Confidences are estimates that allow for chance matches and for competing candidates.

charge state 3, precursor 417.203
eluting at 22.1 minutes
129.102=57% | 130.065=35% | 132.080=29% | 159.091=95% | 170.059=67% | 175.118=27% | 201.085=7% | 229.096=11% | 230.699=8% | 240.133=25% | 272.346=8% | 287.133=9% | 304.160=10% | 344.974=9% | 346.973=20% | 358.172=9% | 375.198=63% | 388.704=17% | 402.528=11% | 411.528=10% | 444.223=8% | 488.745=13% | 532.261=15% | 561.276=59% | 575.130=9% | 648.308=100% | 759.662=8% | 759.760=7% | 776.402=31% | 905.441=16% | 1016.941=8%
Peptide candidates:
  WSAEKSWAER - very high, 99%
Mods: none | Formula: C56H80N16O17 | Theoretical neutral mass: 1248.5887 Da | Explained intensity: 61% | Backbone bonds with an ion: 9 of 9 | Source protein: Fatty acid synthase (MSMEI_4637, I7GCU8) | Location: 2320-2329 | Measured neutral mass: 1248.587 Da | Residues whose order the peaks leave open: none
Peak identities:
y1: 175.118
y2: 304.160
y3: 375.198
y4: 561.276
y5: 648.308
y6: 776.402
y6++: 388.704
y7: 905.441
y8++: 488.745
y9++: 532.261
y2-NH3: 287.133
y3-NH3: 358.172
y7-H2O++: 444.223
p-NH3+++: 411.528
internal-AE: 201.085
Imm-W: 159.091

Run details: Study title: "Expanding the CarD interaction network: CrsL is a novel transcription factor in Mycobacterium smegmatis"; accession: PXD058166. Origin (species): Mycolicibacterium smegmatis. Experimental condition: material: cells; genotype: ApeB-FLAG; treatment: anhydrotetracycline induction; dose: 10 ng/mL anhydrotetracycline; time: exponential phase (6 h); medium: Middlebrook 7H9 with 0.2% glycerol and 0.05% Tween 80; extract: anti-FLAG immunoprecipitation eluate. Protein cleavage by trypsin. Instrument: Orbitrap Fusion Lumos; fragmentation: HCD.